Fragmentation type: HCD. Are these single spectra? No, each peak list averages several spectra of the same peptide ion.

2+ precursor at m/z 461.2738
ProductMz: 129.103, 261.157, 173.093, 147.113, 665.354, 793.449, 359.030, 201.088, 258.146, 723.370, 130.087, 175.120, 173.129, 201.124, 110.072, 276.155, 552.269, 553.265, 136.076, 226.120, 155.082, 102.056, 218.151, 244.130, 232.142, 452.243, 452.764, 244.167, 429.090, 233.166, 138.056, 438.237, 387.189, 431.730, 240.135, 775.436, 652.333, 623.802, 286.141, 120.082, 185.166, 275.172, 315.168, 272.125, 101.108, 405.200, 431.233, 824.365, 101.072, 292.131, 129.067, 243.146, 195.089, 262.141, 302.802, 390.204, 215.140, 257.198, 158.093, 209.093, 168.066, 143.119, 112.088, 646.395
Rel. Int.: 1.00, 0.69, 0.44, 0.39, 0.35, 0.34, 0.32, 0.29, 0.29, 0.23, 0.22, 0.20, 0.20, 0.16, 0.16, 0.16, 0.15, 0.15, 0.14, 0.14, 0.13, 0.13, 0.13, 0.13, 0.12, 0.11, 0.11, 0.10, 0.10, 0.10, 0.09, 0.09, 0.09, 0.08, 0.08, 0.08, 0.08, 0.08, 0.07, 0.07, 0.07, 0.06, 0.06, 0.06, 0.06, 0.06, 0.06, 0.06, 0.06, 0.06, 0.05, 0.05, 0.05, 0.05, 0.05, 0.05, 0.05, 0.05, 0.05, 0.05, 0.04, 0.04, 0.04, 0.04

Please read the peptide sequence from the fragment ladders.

The neutral mass of the precursor (m/z 461.2738, 2+) is 920.533 Da.

y ions read from the C-terminal end; the starting point is water plus a proton (19.018):
y1 147.113: +128.095 = K
y2 276.155: +129.042 = E
y3 405.200: +129.045 = E
y4 552.269: +147.069 = F
y5 665.354: +113.085 = L/I
y6 793.449: +128.095 = K
Interval from the last y ion to the full peptide (MH+): 128.09 = K

b series, reading in from the N-terminus, initial value a proton (1.007):
b2 257.198: +256.191 = possibly K + K
b 646.395: +389.197 = residues not identified by this step
b 775.436: +129.041 = E
Gap between the last b ion and the whole peptide (MH+, less water): 128.09 = K

The peptide matched here is KKLFEEK; its mass is calculated as 920.533 Da. Caveat: nothing in these steps tells L from I.

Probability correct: 0.99
Peak labels: a1 101.108 | E immonium 102.056 | F immonium 120.082 | y1-18 129.103 | y1-17 130.087 | y1 147.113 | b2 257.198 | y2-18 258.146 | y2 276.155 | y3-18 387.189 | int LFE 390.204 | y3 405.200 | parent-17(2+) 452.764 | y4 552.269 | b5 646.395 | y5 665.354 | b6 775.436 | y6 793.449